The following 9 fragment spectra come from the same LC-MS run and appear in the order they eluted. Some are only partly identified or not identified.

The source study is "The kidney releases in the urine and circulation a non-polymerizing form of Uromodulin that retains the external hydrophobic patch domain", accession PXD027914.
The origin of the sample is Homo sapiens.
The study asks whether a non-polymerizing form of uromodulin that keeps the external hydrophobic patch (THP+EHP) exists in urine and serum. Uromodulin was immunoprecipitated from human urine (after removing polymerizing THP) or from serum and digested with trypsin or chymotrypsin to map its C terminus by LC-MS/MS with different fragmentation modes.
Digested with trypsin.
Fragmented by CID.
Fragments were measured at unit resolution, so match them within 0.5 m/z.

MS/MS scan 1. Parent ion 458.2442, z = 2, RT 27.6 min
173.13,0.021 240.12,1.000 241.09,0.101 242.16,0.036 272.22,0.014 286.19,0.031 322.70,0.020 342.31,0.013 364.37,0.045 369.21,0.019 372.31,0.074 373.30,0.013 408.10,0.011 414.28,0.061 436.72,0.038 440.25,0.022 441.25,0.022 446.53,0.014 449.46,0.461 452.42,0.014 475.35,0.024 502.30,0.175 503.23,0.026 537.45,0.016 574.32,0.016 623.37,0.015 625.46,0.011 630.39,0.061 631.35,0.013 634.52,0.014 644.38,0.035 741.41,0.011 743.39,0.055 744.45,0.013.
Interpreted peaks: 475.35 y3 | 449.46 precursor-H2O²⁺
Likeliest peptide: [+43.0058]-GLQVYHR - 45%

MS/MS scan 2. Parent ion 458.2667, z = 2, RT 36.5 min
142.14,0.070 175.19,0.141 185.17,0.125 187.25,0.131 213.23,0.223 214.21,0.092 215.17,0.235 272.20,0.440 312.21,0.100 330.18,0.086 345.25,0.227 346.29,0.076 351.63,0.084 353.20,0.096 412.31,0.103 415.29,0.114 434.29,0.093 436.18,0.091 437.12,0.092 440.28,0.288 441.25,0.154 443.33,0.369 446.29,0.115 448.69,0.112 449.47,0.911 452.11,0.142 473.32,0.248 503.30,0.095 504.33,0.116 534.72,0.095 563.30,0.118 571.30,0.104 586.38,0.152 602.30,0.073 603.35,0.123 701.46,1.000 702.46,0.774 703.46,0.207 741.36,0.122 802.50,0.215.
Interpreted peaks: 175.19 y1 | 345.25 y3 | 473.32 y4 | 586.38 y5 | 701.46 y6 | 802.50 y7 | 215.17 b2 | 330.18 b3 | 443.33 b4 | 571.30 b5 | 741.36 b7 | 312.21 b3-H2O | 187.25 a2 | 415.29 a4 | 449.47 precursor-H2O²⁺
Likeliest peptide: ITDLQGLR - 99%
Modified residues: none; Chemical formula: C39H70N12O13; Theoretical neutral mass: 914.5185 Da; Backbone bonds with an ion: 6 of 7

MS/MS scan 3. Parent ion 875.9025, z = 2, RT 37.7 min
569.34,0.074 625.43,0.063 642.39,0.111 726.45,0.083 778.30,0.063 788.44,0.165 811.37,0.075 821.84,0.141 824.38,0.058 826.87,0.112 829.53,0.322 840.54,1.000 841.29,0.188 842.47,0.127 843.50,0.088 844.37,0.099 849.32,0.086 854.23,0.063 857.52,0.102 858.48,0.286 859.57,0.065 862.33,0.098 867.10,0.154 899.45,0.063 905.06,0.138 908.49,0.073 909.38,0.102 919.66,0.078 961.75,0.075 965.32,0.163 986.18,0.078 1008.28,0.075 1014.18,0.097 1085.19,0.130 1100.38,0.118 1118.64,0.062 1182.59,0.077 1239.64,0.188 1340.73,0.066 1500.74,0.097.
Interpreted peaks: 569.34 y5 | 842.47 y7 | 1239.64 y11 | 1340.73 y12 | 1500.74 y13 | 909.38 b8 | 1182.59 b10 | 824.38 y7-H2O | 867.10 precursor-H2O²⁺ | 843.50 y7 isotope
Likeliest peptide: LHC[+57.0215]TPQGDWSPEAPR - 99%
Modified residues: carbamidomethylation on C3; Chemical formula: C75H111N23O24S; Theoretical neutral mass: 1749.7893 Da; Backbone bonds with an ion: 5 of 14

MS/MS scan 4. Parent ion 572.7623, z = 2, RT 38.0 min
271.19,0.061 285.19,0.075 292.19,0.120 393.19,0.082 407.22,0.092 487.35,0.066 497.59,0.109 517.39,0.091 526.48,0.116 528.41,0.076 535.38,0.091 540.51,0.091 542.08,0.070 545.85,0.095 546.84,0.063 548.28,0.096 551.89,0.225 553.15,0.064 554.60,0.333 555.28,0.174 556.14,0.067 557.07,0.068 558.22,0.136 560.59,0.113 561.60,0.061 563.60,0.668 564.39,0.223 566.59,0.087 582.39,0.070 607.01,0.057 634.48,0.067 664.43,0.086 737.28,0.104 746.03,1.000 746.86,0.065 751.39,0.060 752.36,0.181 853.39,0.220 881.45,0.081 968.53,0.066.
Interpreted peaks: 853.39 y8 | 292.19 b2 | 881.45 b7 | 968.53 b8 | 535.38 b9²⁺ | 393.19 y4 or b3 | 752.36 y7 or b6 | 563.60 precursor-H2O²⁺
Likeliest peptide: YKTPDFESTG - 99%
Modified residues: none; Chemical formula: C51H73N11O19; Theoretical neutral mass: 1143.5084 Da; Backbone bonds with an ion: 4 of 9

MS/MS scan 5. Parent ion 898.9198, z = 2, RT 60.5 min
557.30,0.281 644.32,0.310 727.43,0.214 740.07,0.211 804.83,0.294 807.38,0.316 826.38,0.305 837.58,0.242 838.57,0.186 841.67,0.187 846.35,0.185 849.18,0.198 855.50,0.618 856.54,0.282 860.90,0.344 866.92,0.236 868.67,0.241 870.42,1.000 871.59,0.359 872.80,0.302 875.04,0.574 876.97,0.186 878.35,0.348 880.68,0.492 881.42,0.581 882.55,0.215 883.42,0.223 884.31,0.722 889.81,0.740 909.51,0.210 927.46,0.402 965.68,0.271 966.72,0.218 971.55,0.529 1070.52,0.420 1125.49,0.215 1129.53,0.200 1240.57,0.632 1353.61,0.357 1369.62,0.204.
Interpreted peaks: 644.32 y6 | 807.38 y7 | 878.35 y8 | 1125.49 y10 | 1240.57 y11 | 1353.61 y12 | 870.42 y16²⁺ | 1369.62 b13 | 557.30 y5 or b6 | 889.81 precursor-H2O²⁺
Likeliest peptide: GSSVILN[+0.9840]C[+57.0215]SAYSEPSPK - 99%
Modified residues: deamidation on N7 and carbamidomethylation on C8; Chemical formula: C76H121N19O29S; Theoretical neutral mass: 1795.8298 Da; Backbone bonds with an ion: 8 of 16

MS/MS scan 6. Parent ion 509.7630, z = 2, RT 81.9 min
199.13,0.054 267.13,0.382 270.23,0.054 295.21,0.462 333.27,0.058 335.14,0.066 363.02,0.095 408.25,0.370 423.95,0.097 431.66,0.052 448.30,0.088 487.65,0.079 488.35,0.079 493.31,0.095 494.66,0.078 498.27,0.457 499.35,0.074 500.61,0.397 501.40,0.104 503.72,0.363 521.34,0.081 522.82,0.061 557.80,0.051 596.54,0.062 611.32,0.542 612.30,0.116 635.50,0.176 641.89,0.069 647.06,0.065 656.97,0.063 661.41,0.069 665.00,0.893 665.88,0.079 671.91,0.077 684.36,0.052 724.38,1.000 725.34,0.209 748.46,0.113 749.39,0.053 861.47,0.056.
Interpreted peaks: 335.14 y2 | 498.27 y3 | 611.32 y4 | 724.38 y5 | 363.02 y5²⁺ | 295.21 b2 | 408.25 b3 | 521.34 b4 | 684.36 b5 | 267.13 a2 | 493.31 a4 | 500.61 precursor-H2O²⁺ | 499.35 y3 isotope | 612.30 y4 isotope | 725.34 y5 isotope
Likeliest peptide: FFIIYC[+57.0215]R - 95%
Modified residues: carbamidomethylation on C6; Chemical formula: C50H71N11O10S; Theoretical neutral mass: 1017.5106 Da; Backbone bonds with an ion: 4 of 6

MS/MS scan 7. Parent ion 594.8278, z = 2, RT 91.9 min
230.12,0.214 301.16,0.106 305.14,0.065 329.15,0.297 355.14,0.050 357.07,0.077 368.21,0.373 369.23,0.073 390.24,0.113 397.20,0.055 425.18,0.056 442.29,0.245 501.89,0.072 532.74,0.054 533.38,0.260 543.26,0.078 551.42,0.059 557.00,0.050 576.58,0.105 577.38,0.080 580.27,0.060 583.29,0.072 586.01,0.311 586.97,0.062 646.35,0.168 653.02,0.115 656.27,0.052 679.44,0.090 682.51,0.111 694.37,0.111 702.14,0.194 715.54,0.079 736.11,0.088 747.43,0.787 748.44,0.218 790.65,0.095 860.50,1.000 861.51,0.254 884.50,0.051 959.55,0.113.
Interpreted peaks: 305.14 y3 | 533.38 y5 | 646.35 y6 | 747.43 y7 | 860.50 y8 | 959.55 y9 | 230.12 b2 | 329.15 b3 | 442.29 b4 | 543.26 b5 | 656.27 b6 | 884.50 b8 | 425.18 b4-NH3 | 301.16 a3 | 586.01 precursor-H2O²⁺ | 748.44 y7 isotope | 861.51 y8 isotope
Likeliest peptide: NN[+0.9840]VITLN[+0.9840]ITGK - 55%; else N[+0.9840]NVITLN[+0.9840]ITGK - 45%
The peaks do not settle the modification site.

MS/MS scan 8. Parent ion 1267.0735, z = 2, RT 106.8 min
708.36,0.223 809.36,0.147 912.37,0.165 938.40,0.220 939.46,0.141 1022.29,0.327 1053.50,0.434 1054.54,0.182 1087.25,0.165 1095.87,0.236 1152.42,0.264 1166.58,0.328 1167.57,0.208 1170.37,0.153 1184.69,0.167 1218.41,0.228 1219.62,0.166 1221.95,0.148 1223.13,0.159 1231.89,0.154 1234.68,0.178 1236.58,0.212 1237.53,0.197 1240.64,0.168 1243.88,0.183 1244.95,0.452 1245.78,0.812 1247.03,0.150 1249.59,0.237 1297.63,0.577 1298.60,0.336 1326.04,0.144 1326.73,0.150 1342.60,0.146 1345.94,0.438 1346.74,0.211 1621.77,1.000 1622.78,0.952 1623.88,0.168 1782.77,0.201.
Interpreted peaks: 708.36 y6 | 809.36 y7 | 938.40 y8 | 1053.50 y9 | 1166.58 y10 | 1297.63 y11 | 1621.77 y15 | 1022.29 y19²⁺ | 912.37 b8 | 1236.58 b12 | 939.46 y8 isotope | 1054.54 y9 isotope | 1167.57 y10 isotope | 1237.53 b12 isotope | 1298.60 y11 isotope | 1622.78 y15 isotope
Likeliest peptide: TELFSSSC[+57.0215]PGGIMLN[+0.9840]ETGQGYQR - 90%
Modified residues: carbamidomethylation on C8 and deamidation on N15; Chemical formula: C106H165N29O39S2; Theoretical neutral mass: 2532.1261 Da; Backbone bonds with an ion: 8 of 22

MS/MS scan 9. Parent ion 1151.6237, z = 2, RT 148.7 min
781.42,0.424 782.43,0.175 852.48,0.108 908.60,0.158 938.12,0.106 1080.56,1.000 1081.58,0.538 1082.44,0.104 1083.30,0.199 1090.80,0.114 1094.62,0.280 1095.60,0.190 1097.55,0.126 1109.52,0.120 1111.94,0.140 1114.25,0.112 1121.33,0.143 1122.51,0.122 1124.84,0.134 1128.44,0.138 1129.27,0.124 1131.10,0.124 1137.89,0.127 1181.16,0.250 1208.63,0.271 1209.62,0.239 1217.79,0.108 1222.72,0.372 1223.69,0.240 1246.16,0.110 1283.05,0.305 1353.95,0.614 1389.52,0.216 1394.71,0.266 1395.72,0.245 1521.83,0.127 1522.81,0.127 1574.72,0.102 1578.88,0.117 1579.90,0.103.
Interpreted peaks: 781.42 y7 | 852.48 y8 | 1080.56 y10 | 1208.63 y11 | 1394.71 y12 | 1578.88 y14 | 908.60 b9 | 1094.62 b10 | 1222.72 b11 | 1521.83 b14 | 782.43 y7 isotope | 1081.58 y10 isotope | 1095.60 b10 isotope | 1209.62 y11 isotope | 1223.69 b11 isotope | 1395.72 y12 isotope | 1522.81 b14 isotope | 1579.90 y14 isotope
Likeliest peptide: VN[+0.9840]ITPVVALWQPMAPNQGLPR - 60%